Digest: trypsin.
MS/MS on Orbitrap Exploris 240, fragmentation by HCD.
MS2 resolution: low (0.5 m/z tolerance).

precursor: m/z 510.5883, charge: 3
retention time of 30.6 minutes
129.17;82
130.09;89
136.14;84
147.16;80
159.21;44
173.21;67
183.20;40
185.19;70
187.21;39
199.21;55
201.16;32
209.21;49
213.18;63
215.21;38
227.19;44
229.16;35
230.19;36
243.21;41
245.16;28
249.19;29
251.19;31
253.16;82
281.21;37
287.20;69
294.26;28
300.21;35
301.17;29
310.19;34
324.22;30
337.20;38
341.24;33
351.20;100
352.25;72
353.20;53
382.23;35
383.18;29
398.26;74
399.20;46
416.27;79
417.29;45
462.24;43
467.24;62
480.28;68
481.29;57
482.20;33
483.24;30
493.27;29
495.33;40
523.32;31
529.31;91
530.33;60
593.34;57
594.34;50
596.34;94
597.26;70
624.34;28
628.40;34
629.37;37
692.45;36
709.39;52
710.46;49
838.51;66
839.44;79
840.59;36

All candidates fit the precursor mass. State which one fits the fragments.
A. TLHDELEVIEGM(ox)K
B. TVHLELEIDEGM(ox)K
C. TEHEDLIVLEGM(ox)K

Final answer: A, TLHDELEVIEGM(ox)K. How many b and y ions match? 12 for A, 7 for B and 8 for C.

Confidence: confident
Interpreted peaks: y1-H2O at 129.17 | y1 at 147.16 | a2 at 187.21 | b2 at 215.21 | y2 at 294.26 | a3 at 324.22 | y3 at 351.20 | b4 at 467.24 | y4 at 480.28 | y5 at 593.34 | b5 at 596.34 | y6 or b12^2 at 692.45 | b6 at 709.39 | b7 at 838.51